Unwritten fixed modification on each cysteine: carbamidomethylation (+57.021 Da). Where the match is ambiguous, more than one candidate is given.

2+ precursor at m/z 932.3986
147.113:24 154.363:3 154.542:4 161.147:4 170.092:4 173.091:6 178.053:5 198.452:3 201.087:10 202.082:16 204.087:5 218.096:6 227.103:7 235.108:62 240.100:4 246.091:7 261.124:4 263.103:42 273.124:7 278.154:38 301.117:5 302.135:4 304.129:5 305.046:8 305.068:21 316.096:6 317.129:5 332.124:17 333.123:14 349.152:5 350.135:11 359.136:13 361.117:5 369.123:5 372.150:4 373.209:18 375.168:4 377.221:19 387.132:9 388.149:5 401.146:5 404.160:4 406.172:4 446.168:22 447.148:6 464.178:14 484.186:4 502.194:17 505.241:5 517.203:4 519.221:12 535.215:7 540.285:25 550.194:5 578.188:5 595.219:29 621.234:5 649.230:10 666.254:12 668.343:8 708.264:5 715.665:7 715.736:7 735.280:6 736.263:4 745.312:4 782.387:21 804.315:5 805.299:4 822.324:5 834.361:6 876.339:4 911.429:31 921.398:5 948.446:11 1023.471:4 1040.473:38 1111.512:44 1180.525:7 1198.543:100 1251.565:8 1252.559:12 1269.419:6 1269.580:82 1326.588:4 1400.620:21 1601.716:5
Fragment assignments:
| m/z | ion |
|---|---|
| 147.113 | y1 |
| 278.154 | y2 |
| 377.221 | y3 |
| 540.285 | y4 |
| 668.343 | y5 |
| 782.387 | y6 |
| 911.429 | y7 |
| 1040.473 | y8 |
| 1111.512 | y9 |
| 1198.543 | y10 |
| 1269.580 | y11 |
| 1400.620 | y12 |
| 263.103 | b2 |
| 350.135 | b3 |
| 464.178 | b4 |
| 595.219 | b5 |
| 666.254 | b6 |
| 261.124 | y2-NH3 |
| 1180.525 | y10-H2O |
| 1251.565 | y11-H2O |
| 1252.559 | y11-NH3 |
| 332.124 | b3-H2O |
| 446.168 | b4-H2O |
| 447.148 | b4-NH3 |
| 578.188 | b5-NH3 |
| 649.230 | b6-NH3 |
| 735.280 | b7-H2O |
| 736.263 | b7-NH3 |
| 235.108 | a2 |
| 173.091 | internal AE-CO |
| 201.087 | internal AE |
| 202.082 | internal SN |
| 218.096 | internal NM-CO |
| 246.091 | internal NM |
| 317.129 | internal NMA |
| 333.123 | internal SNM |
| 349.152 | internal FSN |
| 372.150 | internal ENQ |
| 404.160 | internal SNMA |
| 406.172 | internal NQY |
| 505.241 | internal NQYV |
| 535.215 | internal ENQY |
Sequence: DFSNMASAEENQYVMK (confident, 99%)
Formula: C78H118N20O29S2
Monoisotopic mass: 1862.7815 Da
Matched intensity: 74%
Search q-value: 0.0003
Source protein: Neuroserpin (Serpini1, O35684)
Protein's organism: Mus musculus
Measured neutral mass: 1862.783 Da
Residues whose order the peaks leave open: D1-F2

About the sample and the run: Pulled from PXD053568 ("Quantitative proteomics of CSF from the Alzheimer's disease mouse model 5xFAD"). Sample origin: Mus musculus. Peptides were produced with trypsin as the protease. Instrument used: Q Exactive HF. Fragmentation used: HCD.